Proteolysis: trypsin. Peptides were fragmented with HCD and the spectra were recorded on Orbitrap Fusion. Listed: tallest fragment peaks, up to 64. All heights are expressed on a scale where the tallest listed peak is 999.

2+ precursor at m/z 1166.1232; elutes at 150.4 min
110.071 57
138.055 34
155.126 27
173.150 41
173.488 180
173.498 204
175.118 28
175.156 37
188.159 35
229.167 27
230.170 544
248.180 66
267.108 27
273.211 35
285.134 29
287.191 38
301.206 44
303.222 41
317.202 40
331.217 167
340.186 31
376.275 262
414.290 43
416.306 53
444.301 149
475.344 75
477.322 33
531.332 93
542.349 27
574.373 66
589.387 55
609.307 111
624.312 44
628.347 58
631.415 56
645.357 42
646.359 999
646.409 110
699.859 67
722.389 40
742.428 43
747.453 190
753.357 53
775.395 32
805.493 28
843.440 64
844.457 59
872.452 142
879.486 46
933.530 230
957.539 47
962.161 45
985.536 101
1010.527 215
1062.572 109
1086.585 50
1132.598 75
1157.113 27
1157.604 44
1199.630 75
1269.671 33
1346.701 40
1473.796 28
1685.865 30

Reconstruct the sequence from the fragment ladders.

Taking the precursor at m/z 1166.1232 with its charge of 2+, we get a neutral mass of 2330.232 Da.

Take water plus a proton (19.018) as the start and read the y series from the C-terminus:
y1 376.275: +357.257 = K(+229.16)
y2 475.344: +99.069 = V
y3 589.387: +114.043 = N
y4 646.409: +57.022 = G
y5 747.453: +101.044 = T
y6 933.530: +186.077 = W
y7 1062.572: +129.042 = E
y8 1199.630: +137.058 = H
y9 1346.701: +147.071 = F
End of the y ladder to MH+: 984.54 = an unread stretch

Stepping through the b ions from the N-terminus, beginning from a proton (1.007):
b1 331.217: +330.210 = T with the terminal +229.16
b2 444.301: +113.084 = L/I
b3 531.332: +87.031 = S
b4 646.359: +115.027 = D
b6 872.452: +226.093 = tentatively E + P, order unknown
b7 985.536: +113.084 = L/I
b8 1132.598: +147.062 = F
b9 1269.671: +137.073 = H

What the steps support is [TMT6plex]-TLSD[226.093]LFHEWTGNVK[TMT6plex]; they leave the rest open. L stands for leucine or isoleucine, which have the same mass.

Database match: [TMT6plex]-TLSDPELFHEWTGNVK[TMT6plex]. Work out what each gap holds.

PE accounts for the 226.093 gap (calc. 226.095).
Peptide mass: 2330.231 Da (calculated).

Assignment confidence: high, 99%
Fragment annotation:
110.07 → imm(H)
230.17 → cleaved tag
267.11 → int HE
285.13 → int FH
303.22 → a1
331.22 → b1
340.19 → int PEL
376.28 → y1
416.31 → a2
444.30 → b2
475.34 → y2
531.33 → b3
589.39 → y3
624.31 → int PELFH
628.35 → b4-18
646.36 → b4
646.41 → y4
699.86 → b10(2+)
747.45 → y5
753.36 → int PELFHE
843.44 → y12(2+)
844.46 → a6
872.45 → b6
933.53 → y6
957.54 → a7
985.54 → b7
1062.57 → y7
1132.60 → b8
1157.11 → precursor-18(2+)
1157.60 → precursor-17(2+)
1199.63 → y8
1269.67 → b9
1346.70 → y9